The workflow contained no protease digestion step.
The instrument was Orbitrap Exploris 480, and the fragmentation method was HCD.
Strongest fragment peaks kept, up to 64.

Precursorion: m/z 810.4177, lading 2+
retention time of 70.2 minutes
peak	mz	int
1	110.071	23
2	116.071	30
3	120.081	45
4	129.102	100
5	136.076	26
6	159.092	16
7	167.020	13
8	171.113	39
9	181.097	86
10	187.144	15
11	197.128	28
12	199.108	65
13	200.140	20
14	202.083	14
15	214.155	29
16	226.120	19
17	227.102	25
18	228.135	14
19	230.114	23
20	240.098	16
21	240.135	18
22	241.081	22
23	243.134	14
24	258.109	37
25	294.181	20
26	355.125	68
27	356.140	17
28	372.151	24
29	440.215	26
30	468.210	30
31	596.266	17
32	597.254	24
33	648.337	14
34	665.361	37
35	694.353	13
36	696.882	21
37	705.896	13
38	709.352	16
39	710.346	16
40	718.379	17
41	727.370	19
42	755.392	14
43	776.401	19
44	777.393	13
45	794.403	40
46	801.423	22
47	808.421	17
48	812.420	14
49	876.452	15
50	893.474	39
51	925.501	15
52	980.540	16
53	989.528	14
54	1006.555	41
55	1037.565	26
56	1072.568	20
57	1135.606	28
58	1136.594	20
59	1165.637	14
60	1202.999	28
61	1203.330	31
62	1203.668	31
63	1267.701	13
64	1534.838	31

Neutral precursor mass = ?
1618.821 Da; that is (m/z − 1.00728) times 2.

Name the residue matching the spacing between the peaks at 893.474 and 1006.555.
The difference is 113.081, which corresponds to leucine or isoleucine (L/I), residue mass 113.084.

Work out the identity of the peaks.
665.361 = y6, 794.403 = y7, 893.474 = y8, 1006.555 = y9, 1135.606 = y10, 258.109 = b2, 372.151 = b3, 727.370 = b6, 228.135 = y2-H2O, 648.337 = y6-NH3, 776.401 = y7-H2O, 876.452 = y8-NH3, 989.528 = y9-NH3, 240.098 = b2-H2O, 241.081 = b2-NH3, 355.125 = b3-NH3, 468.210 = b4-NH3, 596.266 = b5-H2O, 597.254 = b5-NH3, 709.352 = b6-H2O, 710.346 = b6-NH3, 808.421 = b7-H2O, 230.114 = a2, 801.423 = prec-H2O 2+, 120.081 = Imm-F

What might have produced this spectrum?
{"QENLELVEKGFSNL": "99%"}

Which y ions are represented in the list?
y6, y7, y8, y9 and y10.

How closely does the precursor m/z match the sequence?
Error in ppm: +0.4 (calculated m/z 810.4174).

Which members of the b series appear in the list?
b2, b3 and b6.

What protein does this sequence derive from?
C-1-tetrahydrofolate synthase, cytoplasmic (MTHFD1, P11586, Homo sapiens), residues 725 to 738.